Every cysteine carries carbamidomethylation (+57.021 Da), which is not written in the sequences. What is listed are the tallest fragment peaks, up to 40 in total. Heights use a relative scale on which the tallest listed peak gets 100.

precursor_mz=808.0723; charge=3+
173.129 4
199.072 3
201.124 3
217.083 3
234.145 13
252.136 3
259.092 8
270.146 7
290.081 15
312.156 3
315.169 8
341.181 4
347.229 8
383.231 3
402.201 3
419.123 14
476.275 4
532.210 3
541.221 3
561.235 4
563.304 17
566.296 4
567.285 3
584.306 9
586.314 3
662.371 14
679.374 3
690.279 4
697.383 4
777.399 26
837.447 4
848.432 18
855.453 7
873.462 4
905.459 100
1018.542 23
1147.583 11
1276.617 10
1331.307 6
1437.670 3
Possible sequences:
- ISSINSISALCEELGADVSEISK	confident, 99%
Chemical formula: C101H172N26O40S | Calculated monoisotopic mass: 2421.1945 Da | Precursor error: +0.2 ppm | Intensity explained: 88% | Backbone bonds with an ion: 13 of 22 | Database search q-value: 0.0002 | Residues the ladder does not order: I1-S2, S3-A9, L10-C11, S22-K23
Peak annotations:
- a2, 173.129
- int. SE-H2O, 199.072
- b2, 201.124
- int. SE, 217.083
- y2, 234.145
- int. EE, 259.092
- b3-H2O, 270.146
- int. CE, 290.081
- int. SIN, 315.169
- y3, 347.229
- b4-H2O, 383.231
- int. SSIN, 402.201
- int. CEE, 419.123
- y4, 476.275
- int. LCEE, 532.210
- y5, 563.304
- b6-H2O, 584.306
- y6, 662.371
- b7-H2O, 697.383
- y7, 777.399
- y8, 848.432
- b9-H2O, 855.453
- b9, 873.462
- y9, 905.459
- y10, 1018.542
- y11, 1147.583
- y12, 1276.617

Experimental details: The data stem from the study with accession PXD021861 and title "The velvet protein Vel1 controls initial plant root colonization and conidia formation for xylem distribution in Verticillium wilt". Sample species: Verticillium dahliae JR2. Recorded for this sample: strain: JR2; material: mycelium; medium: potato dextrose medium; time: 72 h growth; extract: GFP-Trap affinity pull-down. Digestion enzyme: trypsin. Instrument used: Q Exactive HF. Charge deconvolution was applied to those fragments whose charge was readable.